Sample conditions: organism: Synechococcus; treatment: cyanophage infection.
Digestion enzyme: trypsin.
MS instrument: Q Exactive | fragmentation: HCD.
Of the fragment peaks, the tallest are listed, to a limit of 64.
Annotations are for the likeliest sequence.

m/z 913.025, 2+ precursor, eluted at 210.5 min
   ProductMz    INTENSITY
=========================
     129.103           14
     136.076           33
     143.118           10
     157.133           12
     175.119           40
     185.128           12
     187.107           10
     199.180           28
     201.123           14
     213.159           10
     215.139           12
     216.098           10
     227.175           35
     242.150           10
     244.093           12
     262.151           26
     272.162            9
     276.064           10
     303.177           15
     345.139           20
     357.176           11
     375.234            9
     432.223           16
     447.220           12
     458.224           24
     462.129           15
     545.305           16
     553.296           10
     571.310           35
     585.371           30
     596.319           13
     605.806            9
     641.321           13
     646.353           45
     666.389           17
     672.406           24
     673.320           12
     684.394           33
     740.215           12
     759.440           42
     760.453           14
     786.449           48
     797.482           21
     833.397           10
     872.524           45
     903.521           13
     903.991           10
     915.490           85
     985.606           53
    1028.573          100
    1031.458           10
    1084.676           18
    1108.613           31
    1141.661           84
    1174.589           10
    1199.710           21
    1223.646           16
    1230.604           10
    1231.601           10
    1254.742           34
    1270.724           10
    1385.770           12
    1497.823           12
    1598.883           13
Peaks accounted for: 175.119 [y1+]; 199.180 [a2+]; 201.123 [int(LS)]; 215.139 [int(LT)]; 216.098 [int(DQ-CO)]; 227.175 [b2+]; 242.150 [int(QL)]; 244.093 [int(DQ)]; 262.151 [y2+]; 345.139 [int(TDQ)]; 357.176 [int(DQL)]; 375.234 [y3+]; 458.224 [int(LTDQ)]; 553.296 [b5-H2O+]; 571.310 [b5+]; 585.371 [y5+]; 666.389 [b6-H2O+]; 672.406 [y6+]; 684.394 [b6+]; 786.449 [y7+]; 797.482 [b7+]; 915.490 [y8+]; 1028.573 [y9+]; 1141.661 [y10+]; 1223.646 [b11-NH3+]; 1254.742 [y11+]; 1497.823 [y13+]; 1598.883 [y14+]
First choice: LLTDQLLLENSPLLSR
Conf.: 0.99
Modified residues: none; Formula: C81H141N21O26; Calculated monoisotopic mass: 1824.0357 Da; Explained intensity: 57%; Cleavages seen: 12 of 15; Order not shown by the fragments: D4-Q5, P12-L13